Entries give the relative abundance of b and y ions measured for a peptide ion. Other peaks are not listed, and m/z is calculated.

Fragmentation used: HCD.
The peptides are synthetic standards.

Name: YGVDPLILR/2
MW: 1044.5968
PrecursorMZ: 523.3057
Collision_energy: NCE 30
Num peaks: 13
175.119 50 y1
221.092 400 b2
288.203 80 y2
306.216 190 y5^2
320.160 90 b3
363.729 30 y6^2
401.287 50 y3
435.187 190 b4
514.371 40 y4
611.424 999 y5
726.451 420 y6
825.519 120 y7
882.541 290 y8

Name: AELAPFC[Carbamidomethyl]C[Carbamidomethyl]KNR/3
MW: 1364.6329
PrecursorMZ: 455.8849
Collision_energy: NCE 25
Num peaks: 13
201.087 230 b2
314.171 70 b3
369.163 10 y5^2
385.208 10 b4
442.697 50 y6^2
491.223 999 y7^2
526.742 370 y8^2
577.287 20 y4
583.284 340 y9^2
647.805 30 y10^2
737.318 40 y5
884.387 20 y6
981.439 40 y7

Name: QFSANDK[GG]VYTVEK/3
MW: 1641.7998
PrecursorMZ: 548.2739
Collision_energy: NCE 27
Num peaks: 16
147.113 130 y1
276.155 140 y2
320.171 60 y5^2
375.224 120 y3
476.271 330 y4
490.774 110 y7^2
548.288 300 y8^2
605.309 70 y9^2
639.335 999 y5
640.828 60 y10^2
663.273 80 b6
684.344 200 y11^2
738.403 519 y6
757.878 30 y12^2
980.541 40 y7
1095.568 30 y8

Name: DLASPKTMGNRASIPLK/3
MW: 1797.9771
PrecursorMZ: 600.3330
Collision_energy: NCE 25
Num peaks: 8
147.113 333 y1
229.118 333 b2
594.332 999 y11^2
706.906 999 y13^2
721.875 666 b14^2
750.422 666 y14^2
785.940 999 y15^2
826.943 666 b16^2

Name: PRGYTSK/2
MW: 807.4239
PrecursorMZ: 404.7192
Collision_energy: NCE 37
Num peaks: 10
147.113 999 y1
234.145 500 y2
237.627 40 b4^2
254.161 549 b2
311.183 270 b3
335.193 40 y3
474.246 679 b4
555.277 60 y5
575.294 470 b5
662.326 180 b6

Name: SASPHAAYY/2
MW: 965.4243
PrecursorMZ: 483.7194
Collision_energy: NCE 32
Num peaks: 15
159.076 629 b2
182.081 999 y1
246.108 90 b3
276.132 30 b6^2
311.651 30 b7^2
345.145 210 y2
393.182 210 b8^2
480.220 100 b5
551.257 240 b6
622.294 460 b7
624.278 240 y5
721.330 140 y6
785.358 160 b8
808.362 130 y7
879.400 20 y8

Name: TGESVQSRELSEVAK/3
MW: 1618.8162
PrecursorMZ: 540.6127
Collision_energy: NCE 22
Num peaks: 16
159.076 310 b2
288.119 200 b3
375.151 50 b4
466.264 20 y8^2
474.219 20 b5
487.731 20 b9^2
509.780 110 y9^2
533.293 40 y5
544.273 20 b10^2
573.809 260 y10^2
602.278 10 b6
623.344 220 y11^2
646.377 30 y6
666.859 999 y12^2
731.381 869 y13^2
759.892 619 y14^2

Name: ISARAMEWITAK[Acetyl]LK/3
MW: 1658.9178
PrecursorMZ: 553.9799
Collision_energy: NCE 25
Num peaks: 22
147.113 20 y1
201.123 40 b2
260.197 30 y2
301.697 60 y5^2
358.239 80 y6^2
380.195 30 b7^2
430.302 70 y3
451.279 40 y7^2
473.234 230 b8^2
501.340 170 y4
529.776 70 b9^2
580.300 70 b10^2
602.387 999 y5
630.339 40 b6
715.471 230 y6
730.408 150 y12^2
759.382 310 b7
773.924 410 y13^2
901.551 80 y7
945.461 569 b8
1030.593 20 y8
1058.545 70 b9

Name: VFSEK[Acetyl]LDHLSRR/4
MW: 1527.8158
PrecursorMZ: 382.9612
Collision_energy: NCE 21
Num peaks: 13
175.119 20 y1
247.144 90 b2
334.701 220 y5^2
356.209 70 y8^3
392.215 110 y6^2
399.223 40 y9^3
428.234 999 y10^3
448.757 300 y7^2
477.256 639 y11^3
533.809 599 y8^2
598.331 370 y9^2
633.324 40 b5
641.847 420 y10^2

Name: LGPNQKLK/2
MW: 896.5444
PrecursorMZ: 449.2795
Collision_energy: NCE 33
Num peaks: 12
147.113 470 y1
171.113 200 b2
260.197 120 y2
364.227 999 y6^2
388.292 130 y3
392.737 989 y7^2
516.350 150 y4
630.393 450 y5
638.362 210 b6
727.446 440 y6
751.446 50 b7
784.468 759 y7

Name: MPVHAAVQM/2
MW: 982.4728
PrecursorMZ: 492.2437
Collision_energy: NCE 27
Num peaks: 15
150.058 500 y1
278.117 200 y2
304.155 190 b6^2
328.169 50 b3
353.689 210 b7^2
377.185 20 y3
417.718 170 b8^2
426.723 30 y8^2
465.228 90 b4
536.265 120 b5
607.302 559 b6
706.370 999 b7
755.387 40 y7
834.429 400 b8
852.440 160 y8

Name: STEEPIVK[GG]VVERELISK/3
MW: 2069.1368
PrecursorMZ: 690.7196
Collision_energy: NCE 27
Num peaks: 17
147.113 20 y1
189.087 150 b2
234.145 50 y2
318.130 60 b3
347.229 10 y3
447.172 90 b4
460.313 10 y4
536.822 10 y9^2
657.891 30 y10^2
707.425 60 y11^2
763.967 50 y12^2
812.493 999 y13^2
877.015 290 y14^2
941.536 500 y15^2
973.568 10 y8
992.060 20 y16^2
1072.636 10 y9

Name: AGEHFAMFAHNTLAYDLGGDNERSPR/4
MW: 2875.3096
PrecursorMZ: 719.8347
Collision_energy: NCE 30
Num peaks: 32
175.119 130 y1
258.156 87 y4^2
379.699 304 y6^2
395.167 261 b4
494.234 130 y9^2
542.236 261 b5
550.243 304 b10^2
550.776 956 y10^2
607.264 391 b11^2
608.289 261 y11^2
613.273 217 b6
638.973 391 y17^3
657.788 304 b12^2
662.652 130 y18^3
689.821 521 y12^2
714.330 174 b13^2
725.339 999 y13^2
744.313 130 b7
749.848 130 b14^2
755.355 130 y20^3
758.390 87 y6
779.034 261 y21^3
781.882 695 y14^2
828.057 304 y22^3
832.405 782 y15^2
873.743 87 y23^3
888.894 87 b16^2
889.427 999 y16^2
891.382 261 b8
957.956 174 y17^2
962.419 434 b9
993.475 87 y18^2

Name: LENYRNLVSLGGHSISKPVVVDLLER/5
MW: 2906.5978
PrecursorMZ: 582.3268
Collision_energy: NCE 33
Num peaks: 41
175.119 230 y1
243.134 370 b2
304.162 100 y2
338.674 20 b5^2
357.177 20 b3
395.696 90 b6^2
417.246 250 y3
422.250 10 y7^2
452.238 180 b7^2
520.311 160 y9^2
530.330 619 y4
550.318 20 y15^3
569.325 90 y16^3
607.019 60 y17^3
636.030 170 y18^3
645.357 989 y5
669.053 60 y19^3
676.341 40 b5
727.381 40 b13^2
727.932 90 y13^2
744.425 999 y6
770.897 30 b14^2
790.384 310 b6
793.432 10 b22^3
796.462 40 y14^2
824.973 30 y15^2
843.493 749 y7
853.483 160 y16^2
870.955 30 b16^2
903.468 180 b7
910.025 30 y17^2
942.562 180 y8
953.541 110 y18^2
1002.537 30 b8
1039.615 360 y9
1089.569 40 b9
1167.710 30 y10
1254.742 60 y11
1316.696 10 b12
1367.826 20 y12
1454.858 20 y13